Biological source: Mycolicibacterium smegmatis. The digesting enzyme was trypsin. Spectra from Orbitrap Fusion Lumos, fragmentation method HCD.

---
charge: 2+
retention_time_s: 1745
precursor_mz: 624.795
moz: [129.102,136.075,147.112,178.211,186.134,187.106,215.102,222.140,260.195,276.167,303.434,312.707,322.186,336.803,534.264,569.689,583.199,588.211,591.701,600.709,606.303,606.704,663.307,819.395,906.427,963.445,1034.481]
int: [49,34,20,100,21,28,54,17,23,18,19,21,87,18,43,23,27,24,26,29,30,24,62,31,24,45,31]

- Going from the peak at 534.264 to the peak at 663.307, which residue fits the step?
  gap=129.043; residue=glutamate (E); residue mass=129.043

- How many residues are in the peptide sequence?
  Length: 12 residues.

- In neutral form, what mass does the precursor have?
  1247.575 Da. Working: subtract the proton mass 1.00728 from the m/z, then multiply by 2.

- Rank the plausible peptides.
  VDAGSGVEPDFR (confidence 99%)

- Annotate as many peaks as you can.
  322.186 [y2], 663.307 [y5], 215.102 [b2], 963.445 [y9], 534.264 [y4], 1034.481 [y10], 819.395 [y7], 187.106 [a2], 906.427 [y8]